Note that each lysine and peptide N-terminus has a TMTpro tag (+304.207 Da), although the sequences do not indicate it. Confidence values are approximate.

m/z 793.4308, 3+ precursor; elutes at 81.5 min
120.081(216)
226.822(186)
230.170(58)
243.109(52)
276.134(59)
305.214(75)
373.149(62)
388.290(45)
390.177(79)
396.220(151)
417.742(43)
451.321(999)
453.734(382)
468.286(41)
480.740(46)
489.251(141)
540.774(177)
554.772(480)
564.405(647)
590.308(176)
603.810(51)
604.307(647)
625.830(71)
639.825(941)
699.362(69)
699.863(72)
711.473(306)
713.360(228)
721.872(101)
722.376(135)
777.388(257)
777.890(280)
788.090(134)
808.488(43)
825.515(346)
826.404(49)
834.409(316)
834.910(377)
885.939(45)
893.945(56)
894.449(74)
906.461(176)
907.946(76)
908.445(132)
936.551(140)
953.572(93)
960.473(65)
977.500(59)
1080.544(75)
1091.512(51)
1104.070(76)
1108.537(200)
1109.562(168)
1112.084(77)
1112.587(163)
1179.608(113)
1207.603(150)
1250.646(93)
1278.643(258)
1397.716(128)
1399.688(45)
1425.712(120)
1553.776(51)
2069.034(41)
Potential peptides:
  SRQDDAMVAFQNFIK, probability 0.99
Mods: only the fixed ones
Formula: C93[13C]14H170N24[15N]4O30S
Explained intensity: 80%
Bond coverage: 11 of 14
Measured neutral mass: 2377.271 Da
Annotated peaks:
- 451.321: y1
- 639.825: b9^2
- 564.405: y2
- 604.307: b8^2
- 554.772: b7^2
- 453.734: b5^2
- 834.910: b12^2 iso1
- 825.515: y4
- 834.409: b12^2
- 711.473: y3
- 777.890: b11^2 iso1
- 1278.643: b9
- 777.388: b11^2
- 713.360: b10^2
- 120.081: immonium F
- 1108.537: b7
- 906.461: b5
- 396.220: b4^2
- 1207.603: b8
- 489.251: b6^2
- 936.551: y5-NH3
- 908.445: b13^2 iso1
- 1397.716: a10
- 1425.712: b10
- 1179.608: a8
- 953.572: y5
- 1250.646: a9
- 390.177: int(FQN)
- 907.946: b13^2
- 1080.544: a7
- 305.214: cleaved tag
- 960.473: b6-NH3
- 276.134: int(FQ)
- 977.500: b6
- 243.109: int(QN)
- 1091.512: b7-NH3
- 1553.776: b11
- 480.740: b6-NH3^2
- 808.488: y4-NH3

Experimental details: Digestion enzyme: trypsin. The instrument was Orbitrap Fusion Lumos.